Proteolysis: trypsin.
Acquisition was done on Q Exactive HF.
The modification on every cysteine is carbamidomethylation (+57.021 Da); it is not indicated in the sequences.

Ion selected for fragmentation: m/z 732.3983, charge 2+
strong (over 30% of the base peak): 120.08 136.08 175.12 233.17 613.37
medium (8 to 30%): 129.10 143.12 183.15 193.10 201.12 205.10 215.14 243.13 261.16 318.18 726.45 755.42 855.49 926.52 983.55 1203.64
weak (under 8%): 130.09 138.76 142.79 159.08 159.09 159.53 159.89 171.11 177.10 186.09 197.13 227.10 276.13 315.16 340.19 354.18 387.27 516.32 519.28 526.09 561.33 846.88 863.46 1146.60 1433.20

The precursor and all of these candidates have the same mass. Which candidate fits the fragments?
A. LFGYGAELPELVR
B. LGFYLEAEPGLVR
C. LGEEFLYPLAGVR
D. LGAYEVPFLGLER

LFGYGAELPELVR, labeled A.

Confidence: near certain, 99%
Ion assignments:
imm(F): 120.08
imm(Y): 136.08
y1: 175.12
int. FG-CO: 177.10
int. FG: 205.10
int. EL-CO: 215.14
int. PE: 227.10
a2: 233.17
int. EL: 243.13
b2: 261.16
b3: 318.18
int. ELP: 340.19
y3: 387.27
y4: 516.32
y5: 613.37
y6: 726.45
y7: 855.49
y8: 926.52
y9: 983.55
y10: 1146.60
y11: 1203.64